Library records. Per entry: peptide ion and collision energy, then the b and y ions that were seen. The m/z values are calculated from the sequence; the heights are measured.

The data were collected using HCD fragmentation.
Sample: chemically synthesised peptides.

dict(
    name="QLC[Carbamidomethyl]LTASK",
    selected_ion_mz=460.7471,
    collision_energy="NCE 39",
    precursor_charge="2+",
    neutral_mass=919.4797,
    mz=[792.428, 774.381, 679.344, 519.314, 406.230, 402.181, 340.176, 305.182, 242.150, 234.145, 147.113],
    height=[3, 1, 28, 29, 70, 3, 1, 53, 9, 100, 61],
    label=["y7", "b7", "y6", "y5", "y4", "b3", "y6^2+", "y3", "b2", "y2", "y1"]
)

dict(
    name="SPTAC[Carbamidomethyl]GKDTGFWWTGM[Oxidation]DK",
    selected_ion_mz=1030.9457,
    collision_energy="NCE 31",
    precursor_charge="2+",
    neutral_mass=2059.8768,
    mz=[1308.568, 1143.493, 939.403, 938.903, 918.399, 817.351, 753.324, 567.244, 466.197, 357.177, 286.140, 262.140, 185.092, 147.113],
    height=[31, 26, 29, 27, 20, 39, 66, 100, 62, 23, 34, 41, 56, 26],
    label=["b12", "y9", "y7", "y16^2+", "b9", "b8", "y6", "y5", "y4", "b4", "b3", "y2", "b2", "y1"]
)

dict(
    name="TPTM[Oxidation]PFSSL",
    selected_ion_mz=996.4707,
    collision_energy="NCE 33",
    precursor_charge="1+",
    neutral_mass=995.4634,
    mz=[895.423, 778.344, 697.323, 691.312, 550.287, 544.244, 453.234, 447.191, 306.166, 300.155, 219.134, 199.108, 132.102],
    height=[4, 3, 5, 7, 100, 4, 6, 60, 8, 23, 7, 22, 1],
    label=["y8", "b7", "y6", "b6", "y5", "b5", "y4", "b4", "y3", "b3", "y2", "b2", "y1"]
)

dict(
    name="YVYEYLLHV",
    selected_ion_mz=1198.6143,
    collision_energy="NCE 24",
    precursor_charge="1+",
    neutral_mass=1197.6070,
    mz=[1081.535, 944.476, 831.392, 718.308, 481.313, 255.145],
    height=[100, 61, 34, 17, 16, 22],
    label=["b8", "b7", "b6", "b5", "y4", "y2"]
)

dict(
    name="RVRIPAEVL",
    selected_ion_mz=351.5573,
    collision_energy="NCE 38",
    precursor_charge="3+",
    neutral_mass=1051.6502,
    mz=[822.494, 693.452, 622.415, 525.362, 411.751, 347.230, 311.711, 263.185, 256.177, 231.170, 206.643, 132.102],
    height=[8, 15, 12, 3, 75, 44, 27, 14, 10, 3, 63, 100],
    label=["b7", "b6", "b5", "b4", "b7^2+", "b6^2+", "b5^2+", "b4^2+", "b2", "y2", "b3^2+", "y1"]
)

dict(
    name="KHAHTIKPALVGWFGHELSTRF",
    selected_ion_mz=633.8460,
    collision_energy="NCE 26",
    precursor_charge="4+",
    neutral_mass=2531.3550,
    mz=[889.453, 858.946, 816.484, 810.420, 802.094, 774.902, 756.408, 752.394, 732.729, 718.359, 688.389, 687.042, 675.039, 668.825, 637.344, 623.351, 615.665, 598.867, 594.330, 575.305, 572.967, 547.275, 510.267, 473.741, 445.230, 408.746, 344.698, 266.161, 166.086],
    height=[5, 36, 6, 6, 32, 13, 15, 11, 8, 15, 15, 5, 5, 19, 7, 10, 9, 4, 5, 4, 37, 3, 5, 5, 3, 18, 4, 4, 100],
    label=["y7", "y15^2+", "b7", "y14^2+", "y21^3+", "y13^2+", "y20^3+", "y6", "y19^3+", "y12^2+", "b6", "y18^3+", "b18^3+", "y11^2+", "b17^3+", "y5", "y16^3+", "b11^2+", "b16^3+", "b5", "y15^3+", "y9^2+", "y4", "y8^2+", "y7^2+", "b7^2+", "b6^2+", "b2", "y1"]
)

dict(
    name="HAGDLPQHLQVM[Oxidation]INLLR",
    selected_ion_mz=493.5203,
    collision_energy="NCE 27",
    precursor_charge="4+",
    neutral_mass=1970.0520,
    mz=[1097.549, 969.490, 785.893, 775.449, 739.419, 728.872, 719.347, 672.330, 628.414, 626.863, 598.812, 591.289, 561.959, 549.278, 515.330, 494.236, 493.282, 486.250, 485.249, 448.556, 437.763, 428.707, 401.287, 399.544, 388.228, 381.152, 366.521, 360.177, 314.711, 296.148, 288.203, 209.103, 201.147, 175.119],
    height=[1, 4, 3, 7, 5, 5, 4, 52, 42, 3, 100, 1, 2, 98, 63, 48, 19, 2, 18, 9, 1, 9, 31, 4, 3, 20, 10, 1, 3, 1, 16, 8, 1, 8],
    label=["b10", "b9", "b14^2+", "y6", "y12^2+", "b13^2+", "b7", "b12^2+", "y5", "y10^2+", "b11^2+", "b6", "b15^3+", "b10^2+", "y4", "b5", "y12^3+", "b13^3+", "b9^2+", "b12^3+", "y7^2+", "b8^2+", "y3", "b11^3+", "y6^2+", "b4", "b10^3+", "b7^2+", "y5^2+", "b6^2+", "y2", "b2", "y3^2+", "y1"]
)

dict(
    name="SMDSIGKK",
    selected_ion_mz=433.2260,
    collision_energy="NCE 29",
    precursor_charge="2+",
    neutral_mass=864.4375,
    mz=[778.413, 647.372, 532.345, 445.313, 421.139, 389.710, 334.107, 332.229, 324.190, 275.208, 219.080, 147.113],
    height=[9, 100, 25, 8, 3, 12, 9, 15, 3, 5, 20, 15],
    label=["y7", "y6", "y5", "y4", "b4", "y7^2+", "b3", "y3", "y6^2+", "y2", "b2", "y1"]
)

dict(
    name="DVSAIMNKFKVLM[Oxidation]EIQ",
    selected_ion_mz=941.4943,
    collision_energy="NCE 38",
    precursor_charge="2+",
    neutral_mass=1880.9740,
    mz=[1006.503, 617.337, 486.256, 373.172, 302.135, 260.160, 215.103, 147.076],
    height=[15, 13, 29, 54, 52, 33, 100, 83],
    label=["b9", "b11^2+", "b5", "b4", "b3", "y2", "b2", "y1"]
)

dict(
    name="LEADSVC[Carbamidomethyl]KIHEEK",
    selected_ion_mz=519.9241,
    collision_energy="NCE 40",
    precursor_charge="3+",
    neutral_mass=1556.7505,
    mz=[1244.594, 1129.567, 1042.535, 943.467, 903.424, 783.436, 722.840, 658.319, 655.341, 622.801, 565.287, 542.257, 521.771, 472.237, 405.198, 314.171, 276.155, 243.134, 203.103, 147.113],
    height=[6, 8, 14, 71, 4, 34, 15, 38, 46, 25, 41, 100, 16, 32, 33, 4, 44, 81, 14, 57],
    label=["y10", "y9", "y8", "y7", "b8", "y6", "y12^2+", "y11^2+", "y5", "y10^2+", "y9^2+", "y4", "y8^2+", "y7^2+", "y3", "b3", "y2", "b2", "y3^2+", "y1"]
)